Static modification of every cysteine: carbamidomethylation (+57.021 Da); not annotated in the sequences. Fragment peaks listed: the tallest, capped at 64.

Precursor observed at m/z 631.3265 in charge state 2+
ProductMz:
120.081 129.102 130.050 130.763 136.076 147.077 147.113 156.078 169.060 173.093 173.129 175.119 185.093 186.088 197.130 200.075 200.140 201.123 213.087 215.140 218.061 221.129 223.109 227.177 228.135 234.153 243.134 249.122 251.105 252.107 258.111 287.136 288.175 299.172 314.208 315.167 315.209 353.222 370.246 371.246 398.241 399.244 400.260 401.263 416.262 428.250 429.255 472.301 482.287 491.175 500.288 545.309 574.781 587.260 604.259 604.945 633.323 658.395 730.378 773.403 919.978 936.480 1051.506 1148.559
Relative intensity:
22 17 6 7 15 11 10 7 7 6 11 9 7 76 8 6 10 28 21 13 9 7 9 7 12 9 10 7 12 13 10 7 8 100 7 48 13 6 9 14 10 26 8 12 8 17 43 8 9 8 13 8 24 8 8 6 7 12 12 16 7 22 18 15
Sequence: IPDYDLEAGIR
Posterior probability: 0.99
Formula: C56H88N14O19; Theoretical neutral mass: 1260.6350 Da; Precursor mass error: +2.7 ppm; Intensity explained: 15%; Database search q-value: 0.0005; Source protein: Apolipoprotein Bb, tandem duplicate 1 isoform X1 (apobb.1, A0A8M2B7H0); Protein positions: 1029-1039; Residues the ladder does not order: Y4-D5, A8-I10
Peak assignments: 175.119: y1 +R, 416.262: y4 +AGI, 545.309: y5 +E, 658.395: y6 +L, 936.480: y8 +YD, 1051.506: y9 +D, 1148.559: y10 +P, 574.781: y10^2+, 604.259: b5, 136.076: immonium Y

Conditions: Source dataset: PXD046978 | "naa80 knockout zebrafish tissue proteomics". Biological source: Danio rerio. Proteolytic enzyme: trypsin. The mass spectrometer used was Orbitrap Exploris 480, with HCD as the fragmentation method.